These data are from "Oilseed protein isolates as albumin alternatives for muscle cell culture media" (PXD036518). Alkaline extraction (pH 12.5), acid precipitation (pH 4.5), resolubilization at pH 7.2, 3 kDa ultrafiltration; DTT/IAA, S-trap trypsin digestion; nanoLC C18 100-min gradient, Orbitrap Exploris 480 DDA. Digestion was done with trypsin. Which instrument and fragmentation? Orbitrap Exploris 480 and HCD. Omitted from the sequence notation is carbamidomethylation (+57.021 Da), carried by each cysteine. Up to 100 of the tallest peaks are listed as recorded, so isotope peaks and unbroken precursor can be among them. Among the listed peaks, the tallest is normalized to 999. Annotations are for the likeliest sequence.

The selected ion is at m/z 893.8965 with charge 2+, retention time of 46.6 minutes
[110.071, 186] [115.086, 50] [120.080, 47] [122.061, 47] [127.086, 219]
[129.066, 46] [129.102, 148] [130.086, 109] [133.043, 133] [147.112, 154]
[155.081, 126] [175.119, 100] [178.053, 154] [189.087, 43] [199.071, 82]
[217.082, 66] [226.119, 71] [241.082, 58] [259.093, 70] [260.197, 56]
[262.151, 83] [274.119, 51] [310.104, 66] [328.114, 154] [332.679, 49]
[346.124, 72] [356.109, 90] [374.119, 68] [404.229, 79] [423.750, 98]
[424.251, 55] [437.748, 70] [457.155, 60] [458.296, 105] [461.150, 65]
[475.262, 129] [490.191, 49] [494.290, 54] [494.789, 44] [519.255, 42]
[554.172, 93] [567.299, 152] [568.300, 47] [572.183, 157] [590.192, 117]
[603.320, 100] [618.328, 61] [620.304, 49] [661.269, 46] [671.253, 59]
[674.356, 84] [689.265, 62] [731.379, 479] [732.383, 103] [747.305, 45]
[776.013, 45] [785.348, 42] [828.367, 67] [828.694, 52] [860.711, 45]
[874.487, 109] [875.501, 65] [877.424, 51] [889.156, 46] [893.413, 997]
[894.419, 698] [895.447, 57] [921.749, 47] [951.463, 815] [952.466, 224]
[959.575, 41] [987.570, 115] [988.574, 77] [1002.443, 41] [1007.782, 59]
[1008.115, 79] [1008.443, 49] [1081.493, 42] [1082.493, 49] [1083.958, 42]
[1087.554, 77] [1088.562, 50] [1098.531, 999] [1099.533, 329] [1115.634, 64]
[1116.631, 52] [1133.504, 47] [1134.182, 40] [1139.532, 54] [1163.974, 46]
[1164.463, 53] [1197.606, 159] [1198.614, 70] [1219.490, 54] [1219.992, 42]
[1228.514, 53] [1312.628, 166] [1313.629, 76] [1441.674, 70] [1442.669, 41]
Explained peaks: {"175.119": "y1 +R", "262.151": "y2 +S", "475.262": "y5 +GGV", "603.320": "y6 +Q", "674.356": "y7 +A", "731.379": "y8 +G", "951.463": "y10 +GY", "1098.531": "y11 +F", "1197.606": "y12 +V", "1312.628": "y13 +D", "1441.674": "y14 +E", "217.082": "b2 +ES", "346.124": "b3 +E", "590.192": "b5 +ED", "689.265": "b6 +V", "199.071": "b2-H2O", "328.114": "b3-H2O", "457.155": "b4-H2O", "572.183": "b5-H2O", "671.253": "b6-H2O", "189.087": "a2", "661.269": "a6", "129.066": "internal-GA", "241.082": "internal-EE-H2O", "259.093": "internal-EE", "356.109": "internal-EED-H2O", "374.119": "internal-EED", "461.150": "internal-SEED", "120.080": "imm F", "732.383": "y8+i", "952.466": "y10+i", "1099.533": "y11+i", "1198.614": "y12+i", "1313.629": "y13+i", "1442.669": "y14+i"}
Best match: ESEEDVFGYGAQGGVSR [confident, 99%]
Modifications: none | Formula: C75H111N21O30 | Cleavages seen: 12 of 16 | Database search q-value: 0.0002 | Measured neutral mass: 1785.778 Da | Order taken from the database: E1-S2, G8-Y9, G13-V15